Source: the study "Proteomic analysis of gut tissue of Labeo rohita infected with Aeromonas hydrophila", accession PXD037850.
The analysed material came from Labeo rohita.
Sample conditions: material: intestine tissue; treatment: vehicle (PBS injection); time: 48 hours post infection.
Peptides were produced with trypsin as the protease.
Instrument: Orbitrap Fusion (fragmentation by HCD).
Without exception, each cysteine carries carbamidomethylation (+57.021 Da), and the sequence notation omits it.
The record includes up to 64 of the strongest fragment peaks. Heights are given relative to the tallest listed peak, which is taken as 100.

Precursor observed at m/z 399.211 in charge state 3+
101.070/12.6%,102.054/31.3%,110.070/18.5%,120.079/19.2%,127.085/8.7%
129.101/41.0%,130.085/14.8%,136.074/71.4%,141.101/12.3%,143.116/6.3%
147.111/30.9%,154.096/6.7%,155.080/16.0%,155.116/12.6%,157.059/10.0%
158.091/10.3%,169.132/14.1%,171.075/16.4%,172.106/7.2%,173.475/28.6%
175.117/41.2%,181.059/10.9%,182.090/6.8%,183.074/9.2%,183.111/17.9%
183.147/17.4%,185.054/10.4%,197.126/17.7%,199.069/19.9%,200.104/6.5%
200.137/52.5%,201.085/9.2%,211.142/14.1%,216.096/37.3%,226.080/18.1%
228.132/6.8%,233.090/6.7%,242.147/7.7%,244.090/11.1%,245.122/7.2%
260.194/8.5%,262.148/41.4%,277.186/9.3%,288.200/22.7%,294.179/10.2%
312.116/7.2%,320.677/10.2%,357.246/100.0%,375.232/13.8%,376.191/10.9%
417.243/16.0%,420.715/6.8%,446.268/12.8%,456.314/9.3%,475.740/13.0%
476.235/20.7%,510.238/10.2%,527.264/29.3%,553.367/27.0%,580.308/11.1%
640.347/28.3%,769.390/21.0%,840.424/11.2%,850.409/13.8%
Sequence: NLQAELQHSR (0.99)
Modified residues: none; Molecular formula: C49H82N18O17; Calculated mass: 1194.6105 Da; Explained intensity: 33%; Bonds covered: 8 of 9; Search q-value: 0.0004; From protein: Acyl-coenzyme A oxidase (H4Q32_011987, A0ABQ8MKT5); Taxon: Labeo rohita; Observed mass: 1194.611 Da; Order not fixed by the main ion series: N1-L2
Fragment matches:
- 175.117: y1
- 262.148: y2
- 200.104: y3++
- 527.264: y4
- 640.347: y5
- 320.677: y5++
- 769.390: y6
- 840.424: y7
- 420.715: y7++
- 228.132: b2
- 158.091: y1-NH3
- 245.122: y2-NH3
- 510.238: y4-NH3
- 376.191: y6-H2O++
- 475.740: y8-H2O++
- 476.235: y8-NH3++
- 200.137: a2
- 101.070: imm(Q)
- 102.054: imm(E)
- 110.070: imm(H)